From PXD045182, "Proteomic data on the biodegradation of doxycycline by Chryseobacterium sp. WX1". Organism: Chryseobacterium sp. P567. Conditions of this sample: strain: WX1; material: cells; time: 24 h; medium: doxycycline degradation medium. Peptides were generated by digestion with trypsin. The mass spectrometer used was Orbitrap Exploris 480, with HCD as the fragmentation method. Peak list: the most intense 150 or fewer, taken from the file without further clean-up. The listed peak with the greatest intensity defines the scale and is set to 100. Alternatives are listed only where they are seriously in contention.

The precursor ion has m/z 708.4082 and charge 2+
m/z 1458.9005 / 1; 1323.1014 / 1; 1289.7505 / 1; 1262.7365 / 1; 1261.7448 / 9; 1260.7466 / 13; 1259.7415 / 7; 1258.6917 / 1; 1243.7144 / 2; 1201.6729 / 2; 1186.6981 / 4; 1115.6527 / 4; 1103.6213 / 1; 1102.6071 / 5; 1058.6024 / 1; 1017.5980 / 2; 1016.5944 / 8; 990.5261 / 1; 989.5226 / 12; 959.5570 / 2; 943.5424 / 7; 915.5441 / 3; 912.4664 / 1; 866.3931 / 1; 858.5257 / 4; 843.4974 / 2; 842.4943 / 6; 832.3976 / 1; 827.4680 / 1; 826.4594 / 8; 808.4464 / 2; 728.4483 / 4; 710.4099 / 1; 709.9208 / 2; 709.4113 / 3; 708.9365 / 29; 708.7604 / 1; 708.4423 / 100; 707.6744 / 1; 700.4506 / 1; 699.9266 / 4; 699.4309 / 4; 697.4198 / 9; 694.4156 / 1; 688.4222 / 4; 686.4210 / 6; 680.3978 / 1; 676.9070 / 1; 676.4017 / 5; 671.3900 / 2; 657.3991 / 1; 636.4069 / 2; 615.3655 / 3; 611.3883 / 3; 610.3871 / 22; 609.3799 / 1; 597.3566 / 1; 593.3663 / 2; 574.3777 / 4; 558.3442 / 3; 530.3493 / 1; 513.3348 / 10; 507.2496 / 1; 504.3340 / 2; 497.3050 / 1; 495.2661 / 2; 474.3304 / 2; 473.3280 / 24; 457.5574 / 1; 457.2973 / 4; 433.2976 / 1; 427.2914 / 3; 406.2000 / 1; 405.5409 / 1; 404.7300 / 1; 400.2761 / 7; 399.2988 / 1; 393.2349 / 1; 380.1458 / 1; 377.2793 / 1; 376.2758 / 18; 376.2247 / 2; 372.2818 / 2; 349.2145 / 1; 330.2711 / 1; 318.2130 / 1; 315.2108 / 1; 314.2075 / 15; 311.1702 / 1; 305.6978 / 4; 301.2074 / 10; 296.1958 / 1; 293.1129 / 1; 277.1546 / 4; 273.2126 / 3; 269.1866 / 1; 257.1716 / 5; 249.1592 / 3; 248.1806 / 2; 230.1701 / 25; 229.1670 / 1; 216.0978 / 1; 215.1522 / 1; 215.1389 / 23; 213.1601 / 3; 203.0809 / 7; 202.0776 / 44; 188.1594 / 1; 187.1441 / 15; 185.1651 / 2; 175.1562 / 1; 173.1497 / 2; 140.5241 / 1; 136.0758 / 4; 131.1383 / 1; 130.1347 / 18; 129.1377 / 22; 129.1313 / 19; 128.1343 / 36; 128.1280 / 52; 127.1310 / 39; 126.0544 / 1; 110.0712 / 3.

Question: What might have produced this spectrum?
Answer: TIVLYESPHK[TMT6plex]
Confidence: 99%

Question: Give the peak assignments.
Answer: 128.1280 = reporter ion, 127.1310 = reporter ion, 128.1343 = reporter ion, 230.1701 = cleaved tag, 215.1389 = b2, 610.3871 = y3, 129.1377 = reporter ion, 129.1313 = reporter ion, 130.1347 = reporter ion, 376.2758 = y1, 187.1441 = a2, 314.2075 = b3, 989.5226 = y6, 513.3348 = y2, 697.4198 = y4, 826.4594 = y5, 1102.6071 = y7, 136.0758 = Imm-Y, 110.0712 = Imm-H, 611.3883 = y3 isotope, 427.2914 = b4, 808.4464 = y5-H2O, 495.2661 = y6 2+, 593.3663 = y3-NH3, 1201.6729 = y8, 376.2247 = int(VLY), 680.3978 = y4-NH3, 131.1383 = reporter ion, 377.2793 = y1 isotope, 827.4680 = y5 isotope, 404.7300 = y5-H2O 2+, 990.5261 = y6 isotope, 315.2108 = b3 isotope, 380.1458 = int(YES), 406.2000 = int(LYE), 296.1958 = b3-H2O, 399.2988 = a4